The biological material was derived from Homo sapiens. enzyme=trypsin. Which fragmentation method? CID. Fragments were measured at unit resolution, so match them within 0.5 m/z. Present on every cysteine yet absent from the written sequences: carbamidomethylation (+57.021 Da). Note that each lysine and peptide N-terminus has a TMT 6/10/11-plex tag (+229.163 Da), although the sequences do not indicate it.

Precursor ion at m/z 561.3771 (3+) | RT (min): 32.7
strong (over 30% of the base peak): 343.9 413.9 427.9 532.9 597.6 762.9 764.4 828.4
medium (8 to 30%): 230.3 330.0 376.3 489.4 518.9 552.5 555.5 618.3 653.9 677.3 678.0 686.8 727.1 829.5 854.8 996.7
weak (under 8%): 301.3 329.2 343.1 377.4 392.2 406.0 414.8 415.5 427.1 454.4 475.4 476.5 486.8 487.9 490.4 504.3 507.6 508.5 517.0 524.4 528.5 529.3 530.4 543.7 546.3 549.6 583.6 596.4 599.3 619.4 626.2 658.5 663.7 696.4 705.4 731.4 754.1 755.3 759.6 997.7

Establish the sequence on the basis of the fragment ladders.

The neutral mass of the precursor (m/z 561.3771, 3+) is 1681.109 Da.

Take water plus a proton (19.018) as the start and read the y series from the C-terminus:
y1 376.3: +357.3 = K(+229.16)
y2 489.4: +113.1 = L/I
y3 618.3: +128.9 = E
y4 731.4: +113.1 = L/I
y5 828.4: +97.0 = P
y7 996.7: +168.3 = possibly A + P
From the final y ion to the full peptide (MH+): 685.4 = possibly K(+229.16) + V, after taking off the terminal +229.16

b series from the N-terminal end, starting value H+ (1.007):
b1 329.2: +328.2 = V with the terminal +229.16
b ion 854.8: +525.6 = an unresolved gap

The complement of y 996.7 lies 357.2 from b 329.2: K(+229.16)

That gives VK<168.3>PLELK; these steps do not settle the rest. Leu and Ile weigh the same, so both are written L.

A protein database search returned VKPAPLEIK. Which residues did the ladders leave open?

PA weighs 168.090, for the gap of 168.3.
The whole peptide comes to 1681.111 Da, against 1681.109 measured.

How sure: 0.99
Assigned peaks: 427.9 is b4++, 597.6 is b7++, 828.4 is y5, 532.9 is b6++, 343.9 is b2++, 489.4 is y2, 376.3 is y1, 618.3 is y3, 653.9 is b8++, 996.7 is y7, 677.3 is y8++, 555.5 is p-H2O+++, 854.8 is b4, 829.5 is y5 M+1, 329.2 is b1, 476.5 is b5++, 731.4 is y4, 301.3 is a1, 490.4 is y2 M+1, 619.4 is y3 M+1, 377.4 is y1 M+1, 997.7 is y7 M+1, 658.5 is a2